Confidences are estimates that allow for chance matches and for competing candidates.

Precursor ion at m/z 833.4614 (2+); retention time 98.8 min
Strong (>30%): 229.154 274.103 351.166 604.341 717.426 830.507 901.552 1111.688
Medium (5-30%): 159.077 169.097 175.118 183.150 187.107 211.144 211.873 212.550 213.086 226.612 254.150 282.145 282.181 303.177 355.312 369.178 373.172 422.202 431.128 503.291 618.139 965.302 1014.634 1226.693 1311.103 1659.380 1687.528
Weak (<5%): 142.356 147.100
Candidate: [-17.0265]-QAVSADPLALLTTVQR, 0.99
Calculated mass: 1664.9097 Da; Share of listed intensity explained: 81%; Protein match: Arylamine N-acetyltransferase, pineal gland isozyme NAT-3 (MMYC01_200839, A0A175WIP1); Neutral mass: 1664.908 Da; Stretches of unproven order: Q1-V3, T13-V14
Fragment matches: 159.077 int. SA | 169.097 int. VS-H2O | 175.118 y1 | 183.150 int. PL-CO | 187.107 int. VS | 211.144 int. PL | 213.086 int. DP | 254.150 a3 | 274.103 int. SAD | 282.145 b3 | 282.181 int. PLA | 303.177 y2 | 351.166 b4-H2O | 369.178 b4 | 373.172 int. VSAD | 422.202 b5-H2O | 503.291 y4 | 604.341 y5 | 717.426 y6 | 830.507 y7 | 901.552 y8 | 1014.634 y9 | 1111.688 y10 | 1226.693 y11

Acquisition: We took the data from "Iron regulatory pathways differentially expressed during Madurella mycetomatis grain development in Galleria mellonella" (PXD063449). organism=Madurella mycetomatis. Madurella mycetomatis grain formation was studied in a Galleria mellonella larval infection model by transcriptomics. Sample conditions: strain: MM55; material: mycelia; treatment: iron limitation; time: 7 days; medium: iron-deplete yeast nitrogen base with glucose and glutamine, pH 6.5; extract: SDS lysate, FASP tryptic digest. Cleaved with trypsin. Data were collected with HCD fragmentation on Q Exactive.